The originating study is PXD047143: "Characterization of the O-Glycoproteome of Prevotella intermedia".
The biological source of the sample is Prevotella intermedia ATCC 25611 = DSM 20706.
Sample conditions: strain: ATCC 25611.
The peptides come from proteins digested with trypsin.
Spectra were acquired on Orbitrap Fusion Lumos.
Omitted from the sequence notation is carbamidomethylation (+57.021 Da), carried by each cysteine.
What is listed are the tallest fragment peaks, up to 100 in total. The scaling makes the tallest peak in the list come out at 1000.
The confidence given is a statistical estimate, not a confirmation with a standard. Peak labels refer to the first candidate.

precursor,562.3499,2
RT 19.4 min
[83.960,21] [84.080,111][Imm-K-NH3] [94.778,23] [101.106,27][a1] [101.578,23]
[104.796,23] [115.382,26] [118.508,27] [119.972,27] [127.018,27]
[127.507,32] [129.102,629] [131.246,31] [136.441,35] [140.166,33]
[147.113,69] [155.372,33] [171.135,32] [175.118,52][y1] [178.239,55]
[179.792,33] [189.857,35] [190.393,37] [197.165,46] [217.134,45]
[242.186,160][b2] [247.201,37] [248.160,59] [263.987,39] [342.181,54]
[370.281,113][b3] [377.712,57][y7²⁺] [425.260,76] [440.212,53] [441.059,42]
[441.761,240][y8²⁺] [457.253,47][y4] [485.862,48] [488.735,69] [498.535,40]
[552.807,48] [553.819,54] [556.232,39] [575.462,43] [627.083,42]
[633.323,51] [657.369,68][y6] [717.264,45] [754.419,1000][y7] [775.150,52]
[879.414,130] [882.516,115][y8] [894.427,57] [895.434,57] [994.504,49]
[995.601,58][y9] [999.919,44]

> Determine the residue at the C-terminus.
Arginine, symbol R.

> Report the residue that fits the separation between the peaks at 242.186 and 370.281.
Between the peaks lies a gap of 128.095, matching lysine (K), for which the residue mass is 128.095.

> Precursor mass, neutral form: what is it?
1122.685 Da [(m/z − 1.00728) × 2].

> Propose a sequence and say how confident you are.
KLKPVTPGQR, confident

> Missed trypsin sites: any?
1; cleavage was missed after K1.

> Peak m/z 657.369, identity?
m/z 657.369 is assigned as y6, that is, the last 6 residues (VTPGQR), charge 1+.